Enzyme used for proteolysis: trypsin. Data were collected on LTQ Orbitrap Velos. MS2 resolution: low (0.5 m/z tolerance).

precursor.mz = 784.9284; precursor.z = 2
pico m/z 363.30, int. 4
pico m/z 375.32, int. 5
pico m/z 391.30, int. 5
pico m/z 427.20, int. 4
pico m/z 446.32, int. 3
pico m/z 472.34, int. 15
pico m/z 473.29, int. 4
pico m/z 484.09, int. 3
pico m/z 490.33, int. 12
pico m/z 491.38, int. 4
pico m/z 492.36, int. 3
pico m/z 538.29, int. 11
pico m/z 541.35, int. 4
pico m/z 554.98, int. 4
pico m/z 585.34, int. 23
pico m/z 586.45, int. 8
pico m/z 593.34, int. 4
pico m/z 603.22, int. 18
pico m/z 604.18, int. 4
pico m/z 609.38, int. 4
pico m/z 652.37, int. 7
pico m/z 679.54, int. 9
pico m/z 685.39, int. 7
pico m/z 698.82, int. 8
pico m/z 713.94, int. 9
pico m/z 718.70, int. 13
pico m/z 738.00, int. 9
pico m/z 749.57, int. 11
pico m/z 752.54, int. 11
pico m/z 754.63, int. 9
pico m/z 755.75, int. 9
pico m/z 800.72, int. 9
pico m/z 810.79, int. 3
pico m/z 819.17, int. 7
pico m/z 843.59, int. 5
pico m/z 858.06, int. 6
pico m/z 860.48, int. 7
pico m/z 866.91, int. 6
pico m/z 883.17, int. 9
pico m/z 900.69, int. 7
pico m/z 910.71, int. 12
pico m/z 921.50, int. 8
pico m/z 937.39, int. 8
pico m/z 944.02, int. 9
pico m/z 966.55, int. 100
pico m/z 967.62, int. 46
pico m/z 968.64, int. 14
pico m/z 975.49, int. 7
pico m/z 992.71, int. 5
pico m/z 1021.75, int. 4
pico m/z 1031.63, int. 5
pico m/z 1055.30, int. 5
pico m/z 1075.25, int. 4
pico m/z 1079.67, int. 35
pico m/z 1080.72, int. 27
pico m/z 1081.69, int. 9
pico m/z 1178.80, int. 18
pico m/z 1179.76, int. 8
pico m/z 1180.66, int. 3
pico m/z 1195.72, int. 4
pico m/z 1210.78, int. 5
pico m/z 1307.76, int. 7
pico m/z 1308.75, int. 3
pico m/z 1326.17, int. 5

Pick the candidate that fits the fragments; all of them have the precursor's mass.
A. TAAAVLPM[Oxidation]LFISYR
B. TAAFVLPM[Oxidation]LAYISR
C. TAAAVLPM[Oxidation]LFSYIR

B, which is TAAFVLPM[Oxidation]LAYISR.

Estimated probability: 99%
Assigned peaks:
a4: 363.30
y3: 375.32
b4: 391.30
b5-H2O: 472.34
b5: 490.33
b5 iso1: 491.38
y4: 538.29
b6-H2O: 585.34
b6-H2O iso1: 586.45
y5: 609.38
y12²⁺: 698.82
y8: 966.55
y8 iso1: 967.62
b10: 1031.63
y9: 1079.67
y9 iso1: 1080.72
y10: 1178.80
y10 iso1: 1179.76